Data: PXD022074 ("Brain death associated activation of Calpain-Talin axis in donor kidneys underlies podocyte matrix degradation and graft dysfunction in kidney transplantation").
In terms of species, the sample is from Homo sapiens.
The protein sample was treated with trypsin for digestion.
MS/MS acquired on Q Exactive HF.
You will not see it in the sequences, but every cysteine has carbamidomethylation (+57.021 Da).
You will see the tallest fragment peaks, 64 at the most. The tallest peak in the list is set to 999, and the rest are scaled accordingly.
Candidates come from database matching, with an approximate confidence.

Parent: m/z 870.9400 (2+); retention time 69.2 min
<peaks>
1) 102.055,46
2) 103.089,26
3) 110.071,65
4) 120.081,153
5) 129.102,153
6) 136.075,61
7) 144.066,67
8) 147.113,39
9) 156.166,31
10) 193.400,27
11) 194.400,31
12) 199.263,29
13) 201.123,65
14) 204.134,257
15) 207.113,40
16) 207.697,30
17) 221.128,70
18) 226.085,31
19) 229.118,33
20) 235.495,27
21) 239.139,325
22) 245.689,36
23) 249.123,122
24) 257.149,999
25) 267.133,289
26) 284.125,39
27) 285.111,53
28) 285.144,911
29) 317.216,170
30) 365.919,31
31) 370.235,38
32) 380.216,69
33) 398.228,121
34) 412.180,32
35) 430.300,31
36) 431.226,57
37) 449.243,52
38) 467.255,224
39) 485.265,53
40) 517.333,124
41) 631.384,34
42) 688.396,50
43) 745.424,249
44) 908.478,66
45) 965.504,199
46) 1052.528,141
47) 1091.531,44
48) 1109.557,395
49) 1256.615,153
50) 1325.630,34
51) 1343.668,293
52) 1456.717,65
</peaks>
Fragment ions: y1 = 147.11 | y2 = 204.13 | y3 = 317.22 | y4 = 430.30 | y5 = 517.33 | y6 = 631.38 | y7 = 688.40 | y8 = 745.42 | y9 = 908.48 | y10 = 965.50 | y11 = 1052.53 | y12 = 1109.56 | y13 = 1256.62 | y14 = 1343.67 | y15 = 1456.72 | b2 = 285.14 | b3 = 398.23 | b4 = 485.27 | y1-H2O = 129.10 | y12-H2O = 1091.53 | y14-H2O = 1325.63 | b2-H2O = 267.13 | b3-H2O = 380.22 | b4-H2O = 467.26 | a1 = 144.07 | a2 = 257.15 | a3 = 370.24 | internal-IS = 201.12 | E immonium = 102.06 | F immonium = 120.08 | Y immonium = 136.08
ID: [Acetyl]-EIISFGSGYGGNSLLGK
Probability correct: 75%
Precursor neutral mass: 1739.865 Da